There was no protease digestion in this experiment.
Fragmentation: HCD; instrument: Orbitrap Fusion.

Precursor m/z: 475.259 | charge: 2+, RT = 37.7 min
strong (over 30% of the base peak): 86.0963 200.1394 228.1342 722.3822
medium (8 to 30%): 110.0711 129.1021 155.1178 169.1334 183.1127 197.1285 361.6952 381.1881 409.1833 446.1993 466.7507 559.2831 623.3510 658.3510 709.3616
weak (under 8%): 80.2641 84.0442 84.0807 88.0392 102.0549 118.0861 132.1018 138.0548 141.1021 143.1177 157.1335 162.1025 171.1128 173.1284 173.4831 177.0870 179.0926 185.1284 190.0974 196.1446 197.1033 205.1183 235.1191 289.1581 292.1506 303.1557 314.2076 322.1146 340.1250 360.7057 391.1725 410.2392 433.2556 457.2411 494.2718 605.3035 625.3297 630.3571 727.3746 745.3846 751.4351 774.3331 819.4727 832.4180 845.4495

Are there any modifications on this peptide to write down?
No, none to report.

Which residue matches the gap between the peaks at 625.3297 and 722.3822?
Gap: 97.0525 | Match: proline (P) | Residue mass: 97.0528

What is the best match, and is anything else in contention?
NLPSSHPVV, probability 95%

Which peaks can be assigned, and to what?
118.0861 y(1) | 314.2076 y(3) | 625.3297 y(6) | 722.3822 y(7) | 361.6952 y(7)(2+) | 228.1342 b(2) | 433.2556 y(4)-H2O | 200.1394 a(2) | 169.1334 int PV-CO | 197.1285 int PV | 235.1191 int HP | 409.1833 int PSSH | 605.3035 int PSSHPV | 86.0963 imm. L/I | 110.0711 imm. H

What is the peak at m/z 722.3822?
Assignment for m/z 722.3822: y(7), i.e. the last 7 residues (PSSHPVV), charge 1+.

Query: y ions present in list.
y1, y3, y6 and y7.

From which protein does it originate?
APC membrane recruitment protein 2 (AMER2, Q8N7J2), residues 617 to 625.

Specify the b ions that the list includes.
b2.